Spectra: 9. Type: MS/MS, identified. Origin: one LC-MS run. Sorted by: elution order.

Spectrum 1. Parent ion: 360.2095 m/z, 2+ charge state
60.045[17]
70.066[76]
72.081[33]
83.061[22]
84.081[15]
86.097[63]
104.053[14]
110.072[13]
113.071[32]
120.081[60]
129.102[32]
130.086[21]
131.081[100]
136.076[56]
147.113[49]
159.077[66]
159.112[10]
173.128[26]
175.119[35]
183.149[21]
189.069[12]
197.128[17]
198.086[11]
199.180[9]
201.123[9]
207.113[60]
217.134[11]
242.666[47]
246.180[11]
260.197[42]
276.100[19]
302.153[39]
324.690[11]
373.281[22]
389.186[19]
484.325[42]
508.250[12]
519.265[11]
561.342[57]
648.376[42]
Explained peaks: y1 +K 147.113, y2 +L 260.197, y3 +L 373.281, y5 +GM 561.342, y6 +S 648.376, y6^2 324.690, b2 +AS 159.077, y1-H2O 129.102, y1-NH3 130.086, b3-H2O 198.086, a2 131.081, int. SGM 276.100, int. GML 302.153, int. SGML 389.186, immonium S 60.045, immonium K-NH3 84.081, immonium L/I 86.097, immonium M 104.053
Potential peptides:
1. ASGMLLK	95%
Molecular formula: C31H58N8O9S
Matched intensity: 50%
Protein match: Phosphoglycerate kinase (PSYICH_LOCUS11783, A0A9P0D9P9)

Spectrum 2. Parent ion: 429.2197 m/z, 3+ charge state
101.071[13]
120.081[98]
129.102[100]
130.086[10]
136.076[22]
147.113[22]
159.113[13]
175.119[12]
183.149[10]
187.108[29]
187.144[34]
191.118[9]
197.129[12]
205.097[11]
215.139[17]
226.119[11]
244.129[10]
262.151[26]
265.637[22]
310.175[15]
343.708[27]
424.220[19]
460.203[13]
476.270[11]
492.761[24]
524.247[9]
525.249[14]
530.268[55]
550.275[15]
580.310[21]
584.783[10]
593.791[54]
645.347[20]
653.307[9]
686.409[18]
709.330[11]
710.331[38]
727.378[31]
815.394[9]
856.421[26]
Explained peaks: y1 +K 147.113, y2 +Y 310.175, y3 +N 424.220, y4^2 +V 262.151, y5 +G 580.310, y6 +F 727.378, y7 +E 856.421, y8^2 +K 492.761, y9^2 +D 550.275, y10^2 +S 593.791, b2 +VS 187.108, y1-H2O 129.102, y1-NH3 130.086, y10-H2O^2 584.783, a2 159.113, int. FG 205.097, int. DK 244.129, int. SDKE 460.203, immonium F 120.081, immonium Y 136.076
Potential peptides:
1. VSDKEFGVNYK	99%
Molecular formula: C58H88N14O19
Matched intensity: 61%
Protein match: Apolipophorin (PSYICH_LOCUS3168, A0A9P0CET2)

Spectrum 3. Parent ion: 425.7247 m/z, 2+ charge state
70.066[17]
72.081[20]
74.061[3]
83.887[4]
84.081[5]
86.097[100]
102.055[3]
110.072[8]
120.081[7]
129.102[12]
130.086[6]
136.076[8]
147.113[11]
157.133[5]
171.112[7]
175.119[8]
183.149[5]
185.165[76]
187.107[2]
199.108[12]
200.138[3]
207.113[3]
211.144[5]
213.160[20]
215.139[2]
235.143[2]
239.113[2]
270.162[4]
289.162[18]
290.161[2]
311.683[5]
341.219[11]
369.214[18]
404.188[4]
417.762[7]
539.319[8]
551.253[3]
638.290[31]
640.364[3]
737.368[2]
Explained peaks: y1 +R 175.119, y2 +N 289.162, y3 +D 404.188, y4 +F 551.253, y5 +S 638.290, b2 +IV 213.160, a2 185.165, int. VS 187.107, immonium V 72.081, immonium L/I 86.097, immonium F 120.081
Potential peptides:
1. IVSFDNR	99%
Molecular formula: C37H59N11O12
Matched intensity: 62%
Protein match: PROP1-like PPR domain-containing protein (PSYICH_LOCUS3063, A0A9P0CKM2)

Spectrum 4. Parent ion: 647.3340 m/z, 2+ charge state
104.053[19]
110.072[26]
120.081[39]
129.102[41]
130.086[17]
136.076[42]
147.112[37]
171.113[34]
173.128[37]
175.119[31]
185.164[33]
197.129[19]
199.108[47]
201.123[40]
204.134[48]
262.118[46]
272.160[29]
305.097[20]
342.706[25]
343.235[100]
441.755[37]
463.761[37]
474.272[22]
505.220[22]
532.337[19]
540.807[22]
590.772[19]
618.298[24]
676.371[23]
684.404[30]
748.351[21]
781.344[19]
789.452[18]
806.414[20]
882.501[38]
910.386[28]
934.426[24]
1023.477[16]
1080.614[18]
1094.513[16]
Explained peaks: y1 +K 147.112, y2 +G 204.134, y6 676.371, y7 +I 789.452, y8^2 +H 463.761, b4 505.220, b5 +I 618.298, y1-H2O 129.102, y1-NH3 130.086, immonium M 104.053, immonium H 110.072, immonium F 120.081, immonium Y 136.076
Potential peptides:
1. FGYHIIMVEGK	99%
Molecular formula: C61H92N14O15S
Matched intensity: 33%
Protein match: Peptidyl-prolyl cis-trans isomerase (PSYICH_LOCUS3511, A0A9P0CNC1)

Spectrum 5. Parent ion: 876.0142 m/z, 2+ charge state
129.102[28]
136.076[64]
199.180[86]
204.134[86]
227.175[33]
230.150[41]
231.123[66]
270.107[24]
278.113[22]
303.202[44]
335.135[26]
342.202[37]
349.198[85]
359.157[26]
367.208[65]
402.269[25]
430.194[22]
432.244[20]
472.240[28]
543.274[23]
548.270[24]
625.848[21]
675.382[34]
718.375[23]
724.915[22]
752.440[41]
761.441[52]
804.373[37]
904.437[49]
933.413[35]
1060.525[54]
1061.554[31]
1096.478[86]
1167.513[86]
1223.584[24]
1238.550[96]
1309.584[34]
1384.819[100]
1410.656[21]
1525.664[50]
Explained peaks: y2 +GK 204.134, y3 +V 303.202, y4 +V 402.269, y14 1384.819, y15^2 +H 761.441, b2 +TK 230.150, b3 +H 367.208, b12^2 625.848, b13^2 +V 675.382, b14^2 +V 724.915, y1-H2O 129.102, y15-H2O^2 752.440, b3-H2O 349.198, int. ELV 342.202
Potential peptides:
1. TKHPILFGGGELVVVGK	90%
Molecular formula: C82H135N21O21
Matched intensity: 38%
Protein match: Inter-alpha-trypsin inhibitor heavy chain H4-like (PSYICH_LOCUS13579, A0A9P0D302)
Probably co-isolated: YSYNYGVADGLTGDQK (2+), giving y5 548.270, y7 718.375, y9 904.437, y11 1060.525, y12 1223.584

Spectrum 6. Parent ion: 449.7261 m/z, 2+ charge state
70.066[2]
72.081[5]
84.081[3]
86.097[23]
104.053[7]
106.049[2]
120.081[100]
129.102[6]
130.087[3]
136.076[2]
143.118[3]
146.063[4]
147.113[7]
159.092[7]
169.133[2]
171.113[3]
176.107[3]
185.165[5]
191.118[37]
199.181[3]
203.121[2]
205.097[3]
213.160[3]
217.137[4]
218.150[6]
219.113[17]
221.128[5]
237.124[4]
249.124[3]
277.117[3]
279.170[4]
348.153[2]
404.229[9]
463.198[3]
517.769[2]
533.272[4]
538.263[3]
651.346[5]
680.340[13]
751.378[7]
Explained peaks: y1 +K 147.113, y2 +A 218.150, y3 +W 404.229, y4 +E 533.272, y5 +F 680.340, y6 +A 751.378, b2 +FA 219.113, y1-H2O 129.102, y1-NH3 130.087, a2 191.118, int. FE-CO 249.124, int. FE 277.117, int. AFE 348.153, int. FEW 463.198, immonium K-NH3 84.081, immonium F 120.081, immonium W 159.092
Potential peptides:
1. FAFEWAK	99%
Molecular formula: C46H59N9O10
Matched intensity: 70%
Protein match: Isopropylmalate dehydrogenase-like domain-containing protein (PSYICH_LOCUS4458, A0A9P0CR28)

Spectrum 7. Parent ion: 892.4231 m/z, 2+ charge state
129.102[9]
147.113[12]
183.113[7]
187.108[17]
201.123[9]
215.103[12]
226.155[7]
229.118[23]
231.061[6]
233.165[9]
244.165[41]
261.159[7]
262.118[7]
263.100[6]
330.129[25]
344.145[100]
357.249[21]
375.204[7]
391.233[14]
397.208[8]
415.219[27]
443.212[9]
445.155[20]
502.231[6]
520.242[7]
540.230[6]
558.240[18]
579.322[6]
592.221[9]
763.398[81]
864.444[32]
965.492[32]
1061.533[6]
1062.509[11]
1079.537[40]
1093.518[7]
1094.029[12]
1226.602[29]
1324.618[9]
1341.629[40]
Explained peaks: y1 +K 147.113, y2 +P 244.165, y3 +F 391.233, y7 763.398, y8 +T 864.444, y9 +T 965.492, y10 +N 1079.537, y11 +F 1226.602, y12 +D 1341.629, b2 +ID 229.118, b3 +D 344.145, b4 +V 443.212, b5 +D 558.240, y1-H2O 129.102, y2-H2O 226.155, y10-H2O 1061.533, y10-NH3 1062.509, b5-H2O 540.230, a2 201.123, a4 415.219, int. DV-CO 187.108, int. DV 215.103, int. DD 231.061, int. FN 262.118, int. DF 263.100, int. DDV 330.129, int. DDVD 445.155, int. PSSTF 520.242
Potential peptides:
1. IDDVDFNTTPSSTFPK	99%
Molecular formula: C79H118N18O29
Matched intensity: 86%
Protein match: Piwi (PSYICH_LOCUS14431, A0A9P0D8T4)

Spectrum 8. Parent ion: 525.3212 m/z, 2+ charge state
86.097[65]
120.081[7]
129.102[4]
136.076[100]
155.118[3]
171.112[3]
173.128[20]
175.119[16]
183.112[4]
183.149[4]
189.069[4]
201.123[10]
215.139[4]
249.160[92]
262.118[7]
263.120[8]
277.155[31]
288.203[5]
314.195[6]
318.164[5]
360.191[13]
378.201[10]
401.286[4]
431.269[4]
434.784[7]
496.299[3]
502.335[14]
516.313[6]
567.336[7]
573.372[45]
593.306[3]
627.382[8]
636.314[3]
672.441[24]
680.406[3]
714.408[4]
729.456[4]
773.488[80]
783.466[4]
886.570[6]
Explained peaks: y1 +R 175.119, y2 +L 288.203, y3 +I 401.286, y4 +T 502.335, y5 +A 573.372, y6 +V 672.441, y7 +T 773.488, y8 +L 886.570, b2 +YL 277.155, b3 +T 378.201, y8-H2O^2 434.784, b3-H2O 360.191, a2 249.160, precursor-H2O^2 516.313, int. VA 171.112, int. TV-CO 173.128, int. TV-H2O 183.112, int. TV 201.123, int. LT 215.139, immonium L/I 86.097, immonium Y 136.076
Potential peptides:
1. YLTVATILR	99%
Molecular formula: C49H84N12O13
Matched intensity: 86%
Protein match: Tubulin beta chain (PSYICH_LOCUS1766, A0A9P0CFZ7)

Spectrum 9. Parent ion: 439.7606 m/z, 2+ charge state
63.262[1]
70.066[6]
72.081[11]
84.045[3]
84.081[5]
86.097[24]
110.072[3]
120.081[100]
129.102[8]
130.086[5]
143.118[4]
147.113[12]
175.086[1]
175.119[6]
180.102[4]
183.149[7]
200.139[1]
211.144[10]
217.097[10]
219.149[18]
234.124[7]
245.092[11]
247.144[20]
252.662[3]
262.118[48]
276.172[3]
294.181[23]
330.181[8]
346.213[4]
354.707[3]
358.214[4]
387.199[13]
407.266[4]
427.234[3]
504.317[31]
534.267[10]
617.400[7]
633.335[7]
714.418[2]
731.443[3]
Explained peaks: y1 +K 147.113, y2 +F 294.181, y3 +I 407.266, y4 +P 504.317, y4^2 252.662, y5 +I 617.400, y6 +N 731.443, b2 +FN 262.118, y1-H2O 129.102, y1-NH3 130.086, y2-H2O 276.172, y6-NH3 714.418, b2-NH3 245.092, a2 234.124, int. IP-CO 183.149, int. IP 211.144, int. PIF 358.214, immonium P 70.066, immonium K-NH3 84.081, immonium L/I 86.097, immonium F 120.081
Potential peptides:
1. FNIPIFK	99%
Molecular formula: C45H67N9O9
Matched intensity: 71%
Protein match: Electron transfer flavoprotein-ubiquinone oxidoreductase (PSYICH_LOCUS3853, A0A9P0CIP4)

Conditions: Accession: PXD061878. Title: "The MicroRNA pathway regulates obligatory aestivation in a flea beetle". Organism of origin: Psylliodes chrysocephalus. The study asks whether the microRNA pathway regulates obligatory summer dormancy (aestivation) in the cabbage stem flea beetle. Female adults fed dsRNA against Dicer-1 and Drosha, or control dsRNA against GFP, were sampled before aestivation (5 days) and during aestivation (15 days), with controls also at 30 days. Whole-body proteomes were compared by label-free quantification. Recorded for this sample: material: whole body, adult females (pool of 4). Cleavage enzyme: trypsin. The fragmentation method was HCD, and the measurements were made on Q Exactive.